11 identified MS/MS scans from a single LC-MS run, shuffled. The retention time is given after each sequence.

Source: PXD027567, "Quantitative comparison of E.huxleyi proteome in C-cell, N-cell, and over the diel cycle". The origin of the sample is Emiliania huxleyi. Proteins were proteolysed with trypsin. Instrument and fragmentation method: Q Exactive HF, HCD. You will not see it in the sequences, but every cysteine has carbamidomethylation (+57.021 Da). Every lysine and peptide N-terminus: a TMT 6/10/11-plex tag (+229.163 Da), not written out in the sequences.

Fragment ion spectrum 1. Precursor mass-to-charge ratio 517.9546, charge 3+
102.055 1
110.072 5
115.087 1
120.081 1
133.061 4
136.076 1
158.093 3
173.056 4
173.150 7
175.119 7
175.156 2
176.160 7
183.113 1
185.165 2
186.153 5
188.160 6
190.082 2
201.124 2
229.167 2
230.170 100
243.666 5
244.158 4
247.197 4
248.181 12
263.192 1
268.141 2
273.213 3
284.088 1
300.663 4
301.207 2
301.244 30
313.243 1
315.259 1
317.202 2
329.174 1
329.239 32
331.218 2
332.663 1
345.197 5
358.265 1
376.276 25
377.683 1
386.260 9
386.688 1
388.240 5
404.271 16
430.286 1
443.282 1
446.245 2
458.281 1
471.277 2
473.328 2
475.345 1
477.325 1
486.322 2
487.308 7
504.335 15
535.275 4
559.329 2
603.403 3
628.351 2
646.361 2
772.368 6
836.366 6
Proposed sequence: TGM(+15.99)EGDLVQK
Match probability: 0.99
Next best: none
Peak labels:
102.055 1 imm. E
110.072 5 n/a
115.087 1 n/a
120.081 1 n/a
133.061 4 n/a
136.076 1 n/a
158.093 3 n/a
173.056 4 n/a
173.150 7 n/a
175.119 7 n/a
175.156 2 n/a
176.160 7 n/a
183.113 1 n/a
185.165 2 n/a
186.153 5 n/a
188.160 6 n/a
190.082 2 n/a
201.124 2 n/a
229.167 2 n/a
230.170 100 cleaved tag
243.666 5 n/a
244.158 4 y2-NH3^2
247.197 4 n/a
248.181 12 n/a
263.192 1 n/a
268.141 2 n/a
273.213 3 n/a
284.088 1 n/a
300.663 4 n/a
301.207 2 n/a
301.244 30 n/a
313.243 1 n/a
315.259 1 n/a
317.202 2 n/a
329.174 1 n/a
329.239 32 n/a
331.218 2 b1
332.663 1 n/a
345.197 5 n/a
358.265 1 y1-H2O
376.276 25 y1
377.683 1 n/a
386.260 9 n/a
386.688 1 n/a
388.240 5 b2
404.271 16 n/a
430.286 1 n/a
443.282 1 n/a
446.245 2 n/a
458.281 1 n/a
471.277 2 b3-CH4SO
473.328 2 n/a
475.345 1 n/a
477.325 1 n/a
486.322 2 y2-H2O
487.308 7 y2-NH3
504.335 15 y2
535.275 4 b3
559.329 2 n/a
603.403 3 y3
628.351 2 n/a
646.361 2 n/a
772.368 6 b6-CH4SO
836.366 6 b6
RT: 66.8 min

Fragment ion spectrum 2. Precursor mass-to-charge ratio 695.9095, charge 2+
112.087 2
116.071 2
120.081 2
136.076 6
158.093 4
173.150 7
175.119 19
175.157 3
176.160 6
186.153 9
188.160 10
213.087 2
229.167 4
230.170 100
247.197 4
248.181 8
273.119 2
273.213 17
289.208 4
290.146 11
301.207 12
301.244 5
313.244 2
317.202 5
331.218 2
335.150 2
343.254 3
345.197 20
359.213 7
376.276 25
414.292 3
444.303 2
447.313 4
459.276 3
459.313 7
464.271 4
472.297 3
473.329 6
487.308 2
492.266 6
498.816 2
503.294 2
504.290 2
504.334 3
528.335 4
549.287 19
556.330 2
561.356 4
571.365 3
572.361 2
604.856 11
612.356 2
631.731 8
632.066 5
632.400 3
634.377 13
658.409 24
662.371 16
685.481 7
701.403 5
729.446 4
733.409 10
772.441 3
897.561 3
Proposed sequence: DFGLAPGQK
Match probability: 0.99
Next best: none
Peak labels:
112.087 2 n/a
116.071 2 n/a
120.081 2 imm. F
136.076 6 n/a
158.093 4 n/a
173.150 7 n/a
175.119 19 n/a
175.157 3 n/a
176.160 6 n/a
186.153 9 n/a
188.160 10 n/a
213.087 2 n/a
229.167 4 n/a
230.170 100 cleaved tag
247.197 4 n/a
248.181 8 n/a
273.119 2 n/a
273.213 17 n/a
289.208 4 n/a
290.146 11 n/a
301.207 12 n/a
301.244 5 n/a
313.244 2 n/a
317.202 5 a1
331.218 2 n/a
335.150 2 n/a
343.254 3 n/a
345.197 20 b1
359.213 7 n/a
376.276 25 y1
414.292 3 n/a
444.303 2 n/a
447.313 4 n/a
459.276 3 n/a
459.313 7 n/a
464.271 4 a2
472.297 3 n/a
473.329 6 n/a
487.308 2 y2-NH3
492.266 6 b2
498.816 2 n/a
503.294 2 n/a
504.290 2 n/a
504.334 3 y2
528.335 4 n/a
549.287 19 b3
556.330 2 n/a
561.356 4 y3
571.365 3 n/a
572.361 2 n/a
604.856 11 n/a
612.356 2 n/a
631.731 8 n/a
632.066 5 n/a
632.400 3 n/a
634.377 13 a4
658.409 24 y4
662.371 16 b4
685.481 7 n/a
701.403 5 n/a
729.446 4 y5
733.409 10 b5
772.441 3 n/a
897.561 3 n/a
RT: 106.1 min

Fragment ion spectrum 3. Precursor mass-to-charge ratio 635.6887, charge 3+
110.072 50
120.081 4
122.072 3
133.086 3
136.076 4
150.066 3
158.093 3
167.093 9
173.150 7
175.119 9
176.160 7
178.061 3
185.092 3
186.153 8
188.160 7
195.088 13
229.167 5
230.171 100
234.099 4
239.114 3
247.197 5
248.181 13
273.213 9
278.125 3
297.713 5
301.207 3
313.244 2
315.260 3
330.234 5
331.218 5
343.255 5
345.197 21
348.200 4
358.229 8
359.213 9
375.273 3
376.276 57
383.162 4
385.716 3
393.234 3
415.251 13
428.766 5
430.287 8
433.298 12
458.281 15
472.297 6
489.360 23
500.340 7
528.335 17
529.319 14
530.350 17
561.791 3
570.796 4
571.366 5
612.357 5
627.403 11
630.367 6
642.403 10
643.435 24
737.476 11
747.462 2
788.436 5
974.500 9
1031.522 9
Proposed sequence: DIATTGADGHTFLK
Match probability: 0.99
Next best: none
Peak labels:
110.072 50 imm. H
120.081 4 imm. F
122.072 3 n/a
133.086 3 n/a
136.076 4 n/a
150.066 3 n/a
158.093 3 n/a
167.093 9 n/a
173.150 7 n/a
175.119 9 n/a
176.160 7 n/a
178.061 3 n/a
185.092 3 n/a
186.153 8 n/a
188.160 7 n/a
195.088 13 n/a
229.167 5 n/a
230.171 100 cleaved tag
234.099 4 n/a
239.114 3 n/a
247.197 5 n/a
248.181 13 n/a
273.213 9 n/a
278.125 3 n/a
297.713 5 n/a
301.207 3 n/a
313.244 2 n/a
315.260 3 n/a
330.234 5 n/a
331.218 5 n/a
343.255 5 n/a
345.197 21 b1
348.200 4 n/a
358.229 8 n/a
359.213 9 n/a
375.273 3 n/a
376.276 57 y1
383.162 4 n/a
385.716 3 n/a
393.234 3 n/a
415.251 13 n/a
428.766 5 y5-H2O^2
430.287 8 a2
433.298 12 n/a
458.281 15 b2
472.297 6 n/a
489.360 23 y2
500.340 7 n/a
528.335 17 n/a
529.319 14 b3
530.350 17 n/a
561.791 3 n/a
570.796 4 n/a
571.366 5 n/a
612.357 5 b4-H2O
627.403 11 n/a
630.367 6 b4
642.403 10 n/a
643.435 24 n/a
737.476 11 y4
747.462 2 n/a
788.436 5 b6
974.500 9 b8
1031.522 9 b9
RT: 115.1 min

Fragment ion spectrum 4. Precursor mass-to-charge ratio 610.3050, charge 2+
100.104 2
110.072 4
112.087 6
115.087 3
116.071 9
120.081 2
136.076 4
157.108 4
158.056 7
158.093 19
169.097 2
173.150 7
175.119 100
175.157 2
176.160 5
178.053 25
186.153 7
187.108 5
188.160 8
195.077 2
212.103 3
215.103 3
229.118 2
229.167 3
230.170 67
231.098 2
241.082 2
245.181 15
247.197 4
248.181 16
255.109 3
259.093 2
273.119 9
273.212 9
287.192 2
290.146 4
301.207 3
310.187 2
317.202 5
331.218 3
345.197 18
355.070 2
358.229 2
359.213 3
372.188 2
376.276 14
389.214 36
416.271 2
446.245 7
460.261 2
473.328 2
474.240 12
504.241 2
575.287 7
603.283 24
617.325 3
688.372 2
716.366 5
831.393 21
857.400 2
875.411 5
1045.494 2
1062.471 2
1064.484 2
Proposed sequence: DEEIDVDR
Match probability: 0.99
Next best: none
Peak labels:
100.104 2 n/a
110.072 4 n/a
112.087 6 imm. R-NH3
115.087 3 n/a
116.071 9 n/a
120.081 2 n/a
136.076 4 n/a
157.108 4 y1-H2O
158.056 7 n/a
158.093 19 y1-NH3
169.097 2 n/a
173.150 7 n/a
175.119 100 y1
175.157 2 n/a
176.160 5 n/a
178.053 25 n/a
186.153 7 n/a
187.108 5 internal-DV-CO
188.160 8 n/a
195.077 2 n/a
212.103 3 n/a
215.103 3 internal-DV
229.118 2 internal-ID
229.167 3 n/a
230.170 67 cleaved tag
231.098 2 internal-EE-CO
241.082 2 internal-EE-H2O
245.181 15 n/a
247.197 4 n/a
248.181 16 n/a
255.109 3 n/a
259.093 2 internal-EE
273.119 9 y2-NH3
273.212 9 n/a
287.192 2 n/a
290.146 4 y2
301.207 3 n/a
310.187 2 n/a
317.202 5 a1
331.218 3 n/a
345.197 18 b1
355.070 2 n/a
358.229 2 n/a
359.213 3 n/a
372.188 2 y3-NH3
376.276 14 n/a
389.214 36 y3
416.271 2 n/a
446.245 7 a2
460.261 2 n/a
473.328 2 n/a
474.240 12 b2
504.241 2 y4
575.287 7 a3
603.283 24 b3
617.325 3 y5
688.372 2 a4
716.366 5 b4
831.393 21 b5
857.400 2 y7-H2O
875.411 5 y7
1045.494 2 b7
1062.471 2 n/a
1064.484 2 n/a
RT: 43.9 min

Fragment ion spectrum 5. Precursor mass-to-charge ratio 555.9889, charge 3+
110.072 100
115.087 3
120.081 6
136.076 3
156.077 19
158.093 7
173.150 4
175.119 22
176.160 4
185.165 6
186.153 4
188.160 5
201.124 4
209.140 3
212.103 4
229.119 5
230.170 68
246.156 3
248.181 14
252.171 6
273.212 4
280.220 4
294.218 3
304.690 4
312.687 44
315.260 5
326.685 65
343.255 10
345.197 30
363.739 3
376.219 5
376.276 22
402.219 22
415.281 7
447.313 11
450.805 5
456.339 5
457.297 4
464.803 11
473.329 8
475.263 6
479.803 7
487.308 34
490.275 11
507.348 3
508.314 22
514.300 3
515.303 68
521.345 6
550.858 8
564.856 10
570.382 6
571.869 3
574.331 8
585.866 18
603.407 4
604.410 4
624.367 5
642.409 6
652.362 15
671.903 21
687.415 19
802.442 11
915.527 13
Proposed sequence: N(+0.98)GIHVIDLVQTAR
Match probability: 0.99
Next best: none
Peak labels:
110.072 100 imm. H
115.087 3 n/a
120.081 6 n/a
136.076 3 n/a
156.077 19 n/a
158.093 7 y1-NH3
173.150 4 n/a
175.119 22 y1
176.160 4 n/a
185.165 6 n/a
186.153 4 n/a
188.160 5 n/a
201.124 4 internal-ID-CO
209.140 3 n/a
212.103 4 n/a
229.119 5 internal-ID
230.170 68 cleaved tag
246.156 3 y2
248.181 14 n/a
252.171 6 n/a
273.212 4 n/a
280.220 4 n/a
294.218 3 n/a
304.690 4 n/a
312.687 44 n/a
315.260 5 n/a
326.685 65 b4^2
343.255 10 n/a
345.197 30 b1
363.739 3 n/a
376.219 5 b5^2
376.276 22 n/a
402.219 22 b2
415.281 7 n/a
447.313 11 n/a
450.805 5 n/a
456.339 5 n/a
457.297 4 n/a
464.803 11 n/a
473.329 8 n/a
475.263 6 y4
479.803 7 n/a
487.308 34 a3
490.275 11 b7^2
507.348 3 n/a
508.314 22 n/a
514.300 3 n/a
515.303 68 b3
521.345 6 n/a
550.858 8 n/a
564.856 10 n/a
570.382 6 n/a
571.869 3 n/a
574.331 8 y5
585.866 18 n/a
603.407 4 n/a
604.410 4 n/a
624.367 5 a4
642.409 6 n/a
652.362 15 b4
671.903 21 n/a
687.415 19 y6
802.442 11 y7
915.527 13 y8
RT: 155.7 min

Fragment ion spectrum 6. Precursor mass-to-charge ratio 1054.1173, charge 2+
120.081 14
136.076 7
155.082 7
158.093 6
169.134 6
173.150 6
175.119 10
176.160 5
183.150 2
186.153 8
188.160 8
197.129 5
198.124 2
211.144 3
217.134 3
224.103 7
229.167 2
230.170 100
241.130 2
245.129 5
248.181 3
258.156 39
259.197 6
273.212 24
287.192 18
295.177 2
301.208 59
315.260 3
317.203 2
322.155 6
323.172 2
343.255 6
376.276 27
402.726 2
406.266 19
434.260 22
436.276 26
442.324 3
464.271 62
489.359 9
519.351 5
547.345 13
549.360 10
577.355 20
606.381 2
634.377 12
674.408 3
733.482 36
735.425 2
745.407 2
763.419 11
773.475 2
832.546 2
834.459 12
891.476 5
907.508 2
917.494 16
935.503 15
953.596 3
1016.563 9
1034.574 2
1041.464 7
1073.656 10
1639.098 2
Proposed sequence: GFLSEATVPGSVPFLK
Match probability: 0.99
Next best: none
Peak labels:
120.081 14 imm. F
136.076 7 n/a
155.082 7 n/a
158.093 6 n/a
169.134 6 n/a
173.150 6 n/a
175.119 10 n/a
176.160 5 n/a
183.150 2 n/a
186.153 8 n/a
188.160 8 n/a
197.129 5 n/a
198.124 2 n/a
211.144 3 n/a
217.134 3 n/a
224.103 7 n/a
229.167 2 n/a
230.170 100 cleaved tag
241.130 2 n/a
245.129 5 n/a
248.181 3 n/a
258.156 39 n/a
259.197 6 a1
273.212 24 n/a
287.192 18 b1
295.177 2 n/a
301.208 59 n/a
315.260 3 n/a
317.203 2 n/a
322.155 6 n/a
323.172 2 n/a
343.255 6 n/a
376.276 27 y1
402.726 2 n/a
406.266 19 a2
434.260 22 b2
436.276 26 n/a
442.324 3 n/a
464.271 62 n/a
489.359 9 y2
519.351 5 a3
547.345 13 b3
549.360 10 n/a
577.355 20 n/a
606.381 2 a4
634.377 12 b4
674.408 3 n/a
733.482 36 y4
735.425 2 a5
745.407 2 b5-H2O
763.419 11 b5
773.475 2 n/a
832.546 2 y5
834.459 12 b6
891.476 5 n/a
907.508 2 a7
917.494 16 b7-H2O
935.503 15 b7
953.596 3 n/a
1016.563 9 b8-H2O
1034.574 2 b8
1041.464 7 n/a
1073.656 10 y8
1639.098 2 n/a
RT: 221.1 min

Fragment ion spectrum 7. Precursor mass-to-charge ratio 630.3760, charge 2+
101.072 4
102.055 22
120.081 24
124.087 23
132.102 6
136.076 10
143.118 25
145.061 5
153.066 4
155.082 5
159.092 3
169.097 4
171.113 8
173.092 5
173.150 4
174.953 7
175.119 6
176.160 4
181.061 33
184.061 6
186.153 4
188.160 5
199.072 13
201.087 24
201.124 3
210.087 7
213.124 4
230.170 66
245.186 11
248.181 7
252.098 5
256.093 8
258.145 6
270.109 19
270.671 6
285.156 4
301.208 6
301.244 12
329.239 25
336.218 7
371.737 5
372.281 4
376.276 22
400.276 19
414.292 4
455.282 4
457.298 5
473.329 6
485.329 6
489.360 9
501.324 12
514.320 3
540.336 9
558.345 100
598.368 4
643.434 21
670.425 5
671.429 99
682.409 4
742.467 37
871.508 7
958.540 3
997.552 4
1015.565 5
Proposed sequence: VATGLAESGLL
Match probability: 0.99
Next best: none
Peak labels:
101.072 4 n/a
102.055 22 imm. E
120.081 24 n/a
124.087 23 n/a
132.102 6 y1
136.076 10 n/a
143.118 25 internal-GL-CO
145.061 5 internal-SG
153.066 4 n/a
155.082 5 internal-AT-H2O
159.092 3 n/a
169.097 4 n/a
171.113 8 internal-GL
173.092 5 internal-AT
173.150 4 n/a
174.953 7 n/a
175.119 6 n/a
176.160 4 n/a
181.061 33 n/a
184.061 6 n/a
186.153 4 n/a
188.160 5 n/a
199.072 13 n/a
201.087 24 internal-AE
201.124 3 n/a
210.087 7 n/a
213.124 4 n/a
230.170 66 cleaved tag
245.186 11 y2
248.181 7 n/a
252.098 5 n/a
256.093 8 n/a
258.145 6 internal-SGL
270.109 19 n/a
270.671 6 n/a
285.156 4 n/a
301.208 6 n/a
301.244 12 a1
329.239 25 b1
336.218 7 n/a
371.737 5 n/a
372.281 4 a2
376.276 22 n/a
400.276 19 b2
414.292 4 n/a
455.282 4 n/a
457.298 5 n/a
473.329 6 a3
485.329 6 n/a
489.360 9 n/a
501.324 12 b3
514.320 3 n/a
540.336 9 b4-H2O
558.345 100 b4
598.368 4 n/a
643.434 21 a5
670.425 5 n/a
671.429 99 b5
682.409 4 n/a
742.467 37 b6
871.508 7 b7
958.540 3 b8
997.552 4 b9-H2O
1015.565 5 b9
RT: 191.4 min

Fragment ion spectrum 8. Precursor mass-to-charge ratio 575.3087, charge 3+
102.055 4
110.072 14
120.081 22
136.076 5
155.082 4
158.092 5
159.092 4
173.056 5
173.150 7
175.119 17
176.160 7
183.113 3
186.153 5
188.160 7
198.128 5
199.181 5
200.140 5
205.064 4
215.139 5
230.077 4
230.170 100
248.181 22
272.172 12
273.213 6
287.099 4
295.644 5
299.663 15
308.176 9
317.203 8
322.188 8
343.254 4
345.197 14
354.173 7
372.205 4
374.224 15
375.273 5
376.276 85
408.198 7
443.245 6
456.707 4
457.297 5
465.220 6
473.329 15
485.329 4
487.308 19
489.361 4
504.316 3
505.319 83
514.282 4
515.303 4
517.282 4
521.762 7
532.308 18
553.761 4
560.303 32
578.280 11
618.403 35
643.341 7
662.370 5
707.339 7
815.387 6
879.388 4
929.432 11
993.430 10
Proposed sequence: SGWM(+15.99)GDNLIEK
Match probability: 0.99
Next best: none
Peak labels:
102.055 4 imm. E
110.072 14 n/a
120.081 22 n/a
136.076 5 n/a
155.082 4 n/a
158.092 5 n/a
159.092 4 imm. W
173.056 5 internal-GD
173.150 7 n/a
175.119 17 n/a
176.160 7 n/a
183.113 3 n/a
186.153 5 n/a
188.160 7 n/a
198.128 5 n/a
199.181 5 n/a
200.140 5 n/a
205.064 4 internal-M(+15.99)G
215.139 5 n/a
230.077 4 internal-DN
230.170 100 cleaved tag
248.181 22 n/a
272.172 12 n/a
273.213 6 n/a
287.099 4 internal-GDN
295.644 5 n/a
299.663 15 n/a
308.176 9 n/a
317.203 8 b1
322.188 8 n/a
343.254 4 n/a
345.197 14 n/a
354.173 7 n/a
372.205 4 n/a
374.224 15 b2
375.273 5 n/a
376.276 85 y1
408.198 7 n/a
443.245 6 n/a
456.707 4 n/a
457.297 5 n/a
465.220 6 n/a
473.329 15 n/a
485.329 4 n/a
487.308 19 y2-H2O
489.361 4 n/a
504.316 3 n/a
505.319 83 y2
514.282 4 n/a
515.303 4 n/a
517.282 4 n/a
521.762 7 n/a
532.308 18 a3
553.761 4 n/a
560.303 32 b3
578.280 11 n/a
618.403 35 y3
643.341 7 b4-CH4SO
662.370 5 n/a
707.339 7 b4
815.387 6 b6-CH4SO
879.388 4 b6
929.432 11 b7-CH4SO
993.430 10 b7
RT: 135.5 min

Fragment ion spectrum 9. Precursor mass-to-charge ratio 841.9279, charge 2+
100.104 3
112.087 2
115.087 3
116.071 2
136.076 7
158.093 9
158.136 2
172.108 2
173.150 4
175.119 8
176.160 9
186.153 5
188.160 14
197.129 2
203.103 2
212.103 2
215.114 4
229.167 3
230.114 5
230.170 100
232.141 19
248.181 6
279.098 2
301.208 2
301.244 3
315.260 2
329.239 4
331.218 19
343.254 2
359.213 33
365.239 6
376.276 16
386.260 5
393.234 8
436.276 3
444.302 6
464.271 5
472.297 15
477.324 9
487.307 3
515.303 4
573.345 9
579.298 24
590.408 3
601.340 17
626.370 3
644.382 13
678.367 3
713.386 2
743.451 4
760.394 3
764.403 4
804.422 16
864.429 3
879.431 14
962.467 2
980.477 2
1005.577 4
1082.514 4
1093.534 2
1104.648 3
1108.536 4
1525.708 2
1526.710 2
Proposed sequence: ELEYDTQLTEGR
Match probability: 0.99
Next best: none
Peak labels:
100.104 3 n/a
112.087 2 imm. R-NH3
115.087 3 n/a
116.071 2 n/a
136.076 7 imm. Y
158.093 9 y1-NH3
158.136 2 n/a
172.108 2 n/a
173.150 4 n/a
175.119 8 y1
176.160 9 n/a
186.153 5 n/a
188.160 14 n/a
197.129 2 n/a
203.103 2 n/a
212.103 2 n/a
215.114 4 y2-NH3
229.167 3 n/a
230.114 5 n/a
230.170 100 cleaved tag
232.141 19 y2
248.181 6 n/a
279.098 2 n/a
301.208 2 n/a
301.244 3 n/a
315.260 2 n/a
329.239 4 n/a
331.218 19 a1
343.254 2 n/a
359.213 33 b1
365.239 6 n/a
376.276 16 n/a
386.260 5 n/a
393.234 8 n/a
436.276 3 n/a
444.302 6 a2
464.271 5 n/a
472.297 15 b2
477.324 9 n/a
487.307 3 n/a
515.303 4 n/a
573.345 9 a3
579.298 24 n/a
590.408 3 n/a
601.340 17 b3
626.370 3 n/a
644.382 13 n/a
678.367 3 n/a
713.386 2 n/a
743.451 4 n/a
760.394 3 n/a
764.403 4 b4
804.422 16 y7
864.429 3 n/a
879.431 14 b5
962.467 2 b6-H2O
980.477 2 b6
1005.577 4 n/a
1082.514 4 y9
1093.534 2 n/a
1104.648 3 n/a
1108.536 4 b7
1525.708 2 n/a
1526.710 2 n/a
RT: 108.1 min

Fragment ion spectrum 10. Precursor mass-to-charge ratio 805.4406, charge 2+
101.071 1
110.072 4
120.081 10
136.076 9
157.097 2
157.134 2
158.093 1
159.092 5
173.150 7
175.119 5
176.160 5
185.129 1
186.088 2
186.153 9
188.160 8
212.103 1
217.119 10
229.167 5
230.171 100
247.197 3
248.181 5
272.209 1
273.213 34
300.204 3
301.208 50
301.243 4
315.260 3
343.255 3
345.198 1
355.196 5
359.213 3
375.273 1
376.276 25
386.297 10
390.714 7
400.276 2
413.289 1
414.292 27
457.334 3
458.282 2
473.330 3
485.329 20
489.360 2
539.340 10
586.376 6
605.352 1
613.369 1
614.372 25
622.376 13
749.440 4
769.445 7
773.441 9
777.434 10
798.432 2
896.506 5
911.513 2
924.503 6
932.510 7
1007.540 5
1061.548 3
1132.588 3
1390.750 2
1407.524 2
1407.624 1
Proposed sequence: ALAEYFM(+15.99)YK
Match probability: 0.99
Next best: none
Peak labels:
101.071 1 n/a
110.072 4 n/a
120.081 10 imm. F
136.076 9 imm. Y
157.097 2 n/a
157.134 2 internal-LA-CO
158.093 1 n/a
159.092 5 n/a
173.150 7 n/a
175.119 5 n/a
176.160 5 n/a
185.129 1 internal-LA
186.088 2 n/a
186.153 9 n/a
188.160 8 n/a
212.103 1 n/a
217.119 10 n/a
229.167 5 n/a
230.171 100 cleaved tag
247.197 3 n/a
248.181 5 n/a
272.209 1 n/a
273.213 34 a1
300.204 3 n/a
301.208 50 b1
301.243 4 n/a
315.260 3 n/a
343.255 3 n/a
345.198 1 n/a
355.196 5 n/a
359.213 3 n/a
375.273 1 n/a
376.276 25 y1
386.297 10 a2
390.714 7 n/a
400.276 2 n/a
413.289 1 n/a
414.292 27 b2
457.334 3 a3
458.282 2 n/a
473.330 3 n/a
485.329 20 b3
489.360 2 n/a
539.340 10 y2
586.376 6 a4
605.352 1 n/a
613.369 1 n/a
614.372 25 b4
622.376 13 y3-CH4SO
749.440 4 a5
769.445 7 y4-CH4SO
773.441 9 parent-CH4SO^2
777.434 10 b5
798.432 2 n/a
896.506 5 a6
911.513 2 n/a
924.503 6 b6
932.510 7 y5-CH4SO
1007.540 5 b7-CH4SO
1061.548 3 y6-CH4SO
1132.588 3 y7-CH4SO
1390.750 2 n/a
1407.524 2 n/a
1407.624 1 n/a
RT: 175.2 min

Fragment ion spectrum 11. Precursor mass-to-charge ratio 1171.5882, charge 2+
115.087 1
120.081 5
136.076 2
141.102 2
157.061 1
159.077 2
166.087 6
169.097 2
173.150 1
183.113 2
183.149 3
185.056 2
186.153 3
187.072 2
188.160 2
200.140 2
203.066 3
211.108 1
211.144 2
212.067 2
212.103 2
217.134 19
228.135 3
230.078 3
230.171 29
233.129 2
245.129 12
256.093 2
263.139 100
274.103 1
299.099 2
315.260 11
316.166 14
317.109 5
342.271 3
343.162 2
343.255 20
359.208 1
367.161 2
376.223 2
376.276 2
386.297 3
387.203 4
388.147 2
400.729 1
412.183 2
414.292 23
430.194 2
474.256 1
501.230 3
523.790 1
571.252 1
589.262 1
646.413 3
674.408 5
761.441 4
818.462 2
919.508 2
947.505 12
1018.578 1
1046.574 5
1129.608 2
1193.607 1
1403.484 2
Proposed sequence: IAPYSGEVM(+15.99)APFAASDNLPF
Match probability: 0.99
Next best: none
Peak labels:
115.087 1 n/a
120.081 5 imm. F
136.076 2 imm. Y
141.102 2 internal-AP-CO
157.061 1 n/a
159.077 2 internal-AS
166.087 6 y1
169.097 2 internal-AP
173.150 1 n/a
183.113 2 n/a
183.149 3 internal-LP-CO
185.056 2 internal-SD-H2O
186.153 3 n/a
187.072 2 internal-GE
188.160 2 n/a
200.140 2 internal-NL-CO
203.066 3 internal-SD
211.108 1 n/a
211.144 2 internal-LP
212.067 2 n/a
212.103 2 n/a
217.134 19 n/a
228.135 3 internal-NL
230.078 3 internal-DN
230.171 29 cleaved tag
233.129 2 n/a
245.129 12 y2-H2O
256.093 2 internal-SGE-H2O
263.139 100 y2
274.103 1 internal-SGE
299.099 2 internal-SDN-H2O
315.260 11 a1
316.166 14 internal-APF
317.109 5 internal-SDN
342.271 3 n/a
343.162 2 internal-DNL
343.255 20 b1
359.208 1 n/a
367.161 2 n/a
376.223 2 y3
376.276 2 n/a
386.297 3 a2
387.203 4 internal-APFA
388.147 2 internal-ASDN
400.729 1 n/a
412.183 2 n/a
414.292 23 b2
430.194 2 internal-SDNL
474.256 1 n/a
501.230 3 n/a
523.790 1 n/a
571.252 1 n/a
589.262 1 internal-PFAASD
646.413 3 a4
674.408 5 b4
761.441 4 b5
818.462 2 b6
919.508 2 a7
947.505 12 b7
1018.578 1 a8
1046.574 5 b8
1129.608 2 b9-CH4SO
1193.607 1 b9
1403.484 2 n/a
RT: 231.5 min